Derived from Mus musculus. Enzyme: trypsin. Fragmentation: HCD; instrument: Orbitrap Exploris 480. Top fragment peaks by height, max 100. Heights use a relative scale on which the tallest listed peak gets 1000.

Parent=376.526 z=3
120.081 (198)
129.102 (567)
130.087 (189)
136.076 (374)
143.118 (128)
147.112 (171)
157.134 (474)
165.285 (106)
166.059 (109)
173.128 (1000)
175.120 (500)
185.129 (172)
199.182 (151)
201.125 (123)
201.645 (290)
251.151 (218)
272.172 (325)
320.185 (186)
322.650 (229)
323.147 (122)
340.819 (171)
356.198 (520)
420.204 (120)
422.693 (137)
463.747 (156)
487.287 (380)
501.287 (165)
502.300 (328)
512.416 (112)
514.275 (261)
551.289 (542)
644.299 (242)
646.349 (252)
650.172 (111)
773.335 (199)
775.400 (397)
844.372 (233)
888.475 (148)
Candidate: ALVAESHNMR
Match confidence: near certain, 99%
PTMs: none; Chemical formula: C46H78N16O15S; Matched intensity: 23%; Bonds covered: 6 of 9; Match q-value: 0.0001; Source protein: RNA polymerase-associated protein RTF1 homolog (Rtf1, A2AQ19); Protein positions: 583-592; Protein's organism: Mus musculus; Observed mass: 1126.556 Da; Order not shown by the fragments: A1-L2, S6-H7, N8-M9
Peak labels:
175.120 → y1
420.204 → y3
644.299 → y5
322.650 → y5(2+)
773.335 → y6
844.372 → y7
422.693 → y7(2+)
185.129 → b2
157.134 → a2